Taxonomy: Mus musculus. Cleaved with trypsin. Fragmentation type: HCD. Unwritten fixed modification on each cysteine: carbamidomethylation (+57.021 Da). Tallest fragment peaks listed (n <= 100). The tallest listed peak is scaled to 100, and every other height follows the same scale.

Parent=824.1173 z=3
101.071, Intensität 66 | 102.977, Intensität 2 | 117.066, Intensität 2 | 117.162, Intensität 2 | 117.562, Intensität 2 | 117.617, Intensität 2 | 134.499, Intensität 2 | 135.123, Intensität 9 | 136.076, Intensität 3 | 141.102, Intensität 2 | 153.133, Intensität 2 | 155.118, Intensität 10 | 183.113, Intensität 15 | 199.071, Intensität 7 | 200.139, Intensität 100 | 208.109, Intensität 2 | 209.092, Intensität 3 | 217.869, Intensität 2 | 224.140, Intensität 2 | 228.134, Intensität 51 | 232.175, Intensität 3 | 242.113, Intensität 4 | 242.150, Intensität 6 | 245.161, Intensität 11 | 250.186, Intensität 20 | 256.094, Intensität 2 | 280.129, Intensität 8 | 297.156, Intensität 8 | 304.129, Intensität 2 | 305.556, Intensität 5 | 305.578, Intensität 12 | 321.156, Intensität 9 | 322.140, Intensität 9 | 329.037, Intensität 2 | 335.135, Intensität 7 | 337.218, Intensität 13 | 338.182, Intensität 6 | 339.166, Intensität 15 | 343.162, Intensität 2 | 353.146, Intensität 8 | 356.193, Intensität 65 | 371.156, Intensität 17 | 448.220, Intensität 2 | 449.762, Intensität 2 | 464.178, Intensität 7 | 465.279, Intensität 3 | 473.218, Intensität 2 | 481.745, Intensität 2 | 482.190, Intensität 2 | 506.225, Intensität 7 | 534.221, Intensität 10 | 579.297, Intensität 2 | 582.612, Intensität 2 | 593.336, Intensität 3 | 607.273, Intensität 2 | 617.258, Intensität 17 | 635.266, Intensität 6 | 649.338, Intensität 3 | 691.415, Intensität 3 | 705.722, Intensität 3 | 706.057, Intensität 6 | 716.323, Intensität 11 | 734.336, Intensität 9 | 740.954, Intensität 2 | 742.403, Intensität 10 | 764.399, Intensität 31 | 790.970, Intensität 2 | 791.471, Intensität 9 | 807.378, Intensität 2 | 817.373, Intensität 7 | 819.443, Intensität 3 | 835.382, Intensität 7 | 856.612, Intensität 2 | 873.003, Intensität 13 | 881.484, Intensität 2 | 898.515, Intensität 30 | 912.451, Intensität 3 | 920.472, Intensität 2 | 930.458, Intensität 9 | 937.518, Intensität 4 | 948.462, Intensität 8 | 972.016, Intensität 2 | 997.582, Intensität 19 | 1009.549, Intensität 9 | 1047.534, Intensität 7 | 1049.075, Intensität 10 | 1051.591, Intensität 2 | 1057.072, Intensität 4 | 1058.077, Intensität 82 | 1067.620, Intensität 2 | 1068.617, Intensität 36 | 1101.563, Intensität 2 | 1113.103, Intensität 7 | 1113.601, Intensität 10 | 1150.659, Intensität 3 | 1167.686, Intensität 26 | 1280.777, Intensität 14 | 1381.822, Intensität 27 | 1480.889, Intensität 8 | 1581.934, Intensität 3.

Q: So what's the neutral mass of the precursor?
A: Neutral mass: 2469.330 Da; formula: (m/z − 1.00728) × 3.

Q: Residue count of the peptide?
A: Residue count: 23.

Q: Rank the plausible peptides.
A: NLQPGSEYTVTLVAVK[+6.0201]GNQQSPK[+6.0201]
Posterior probability: 99%

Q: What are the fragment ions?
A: y1 = 153.133 | y2 = 250.186 | y3 = 337.218 | y4 = 465.279 | y5 = 593.336 | y7 = 764.399 | y8 = 898.515 | y8²⁺ = 449.762 | y9 = 997.582 | y10 = 1068.617 | y11 = 1167.686 | y12 = 1280.777 | y13 = 1381.822 | y13²⁺ = 691.415 | y14 = 1480.889 | y14²⁺ = 740.954 | y15 = 1581.934 | y15²⁺ = 791.471 | y16²⁺ = 873.003 | y17²⁺ = 937.518 | y19²⁺ = 1009.549 | y20²⁺ = 1058.077 | y20³⁺ = 705.722 | b2 = 228.134 | b3 = 356.193 | y1-H2O = 135.123 | y2-H2O = 232.175 | y8-NH3 = 881.484 | y10-NH3 = 1051.591 | y11-NH3 = 1150.659 | y20-H2O²⁺ = 1049.075 | y21-H2O²⁺ = 1113.103 | y21-NH3²⁺ = 1113.601 | b3-H2O = 338.182 | b3-NH3 = 339.166 | a2 = 200.139 | PGS internal = 242.113 | LQ internal = 242.150 | PGSE internal = 371.156 | PGSEY internal = 534.221 | PGSEYT internal = 635.266 | imm Q = 101.071 | imm Y = 136.076 | y20³⁺ 13C = 706.057